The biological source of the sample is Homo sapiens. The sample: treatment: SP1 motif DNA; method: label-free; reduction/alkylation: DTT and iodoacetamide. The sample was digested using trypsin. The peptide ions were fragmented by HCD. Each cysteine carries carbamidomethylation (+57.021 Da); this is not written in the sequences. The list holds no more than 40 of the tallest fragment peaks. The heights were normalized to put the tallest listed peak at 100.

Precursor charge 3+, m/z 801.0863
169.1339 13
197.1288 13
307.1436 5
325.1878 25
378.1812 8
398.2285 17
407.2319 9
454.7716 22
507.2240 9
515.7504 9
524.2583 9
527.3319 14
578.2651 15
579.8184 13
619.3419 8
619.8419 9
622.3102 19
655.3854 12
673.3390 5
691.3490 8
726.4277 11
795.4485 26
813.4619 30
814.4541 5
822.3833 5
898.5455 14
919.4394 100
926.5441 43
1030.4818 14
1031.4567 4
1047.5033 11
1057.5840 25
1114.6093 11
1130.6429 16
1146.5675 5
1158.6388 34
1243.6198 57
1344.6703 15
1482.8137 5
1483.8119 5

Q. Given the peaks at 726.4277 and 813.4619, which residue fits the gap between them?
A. The gap amounts to 87.0342; the matching residue is serine (S) at residue mass 87.0320.

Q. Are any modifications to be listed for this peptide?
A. No, nothing to report.

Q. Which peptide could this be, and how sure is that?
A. RALSVQASLMTPVQPMLAEACK - 0.99

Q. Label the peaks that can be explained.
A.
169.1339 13 int. PV-CO
197.1288 13 int. PV
307.1436 5 y2
325.1878 25 int. PVQ
378.1812 8 y3
398.2285 17 b8-H2O²⁺
407.2319 9 b8²⁺
454.7716 22 b9-H2O²⁺
507.2240 9 y4
515.7504 9 ?
524.2583 9 y9²⁺
527.3319 14 b5
578.2651 15 y5
579.8184 13 b11²⁺
619.3419 8 b12-H2O²⁺
619.8419 9 b12-NH3²⁺
622.3102 19 y11²⁺
655.3854 12 b6
673.3390 5 y6-H2O
691.3490 8 y6
726.4277 11 b7
795.4485 26 b8-H2O
813.4619 30 b8
814.4541 5 ?
822.3833 5 y7
898.5455 14 a9
919.4394 100 y8
926.5441 43 b9
1030.4818 14 y9-NH3
1031.4567 4 ?
1047.5033 11 y9
1057.5840 25 b10
1114.6093 11 ?
1130.6429 16 a11
1146.5675 5 y10
1158.6388 34 b11
1243.6198 57 y11
1344.6703 15 y12
1482.8137 5 b14
1483.8119 5 b14 isotope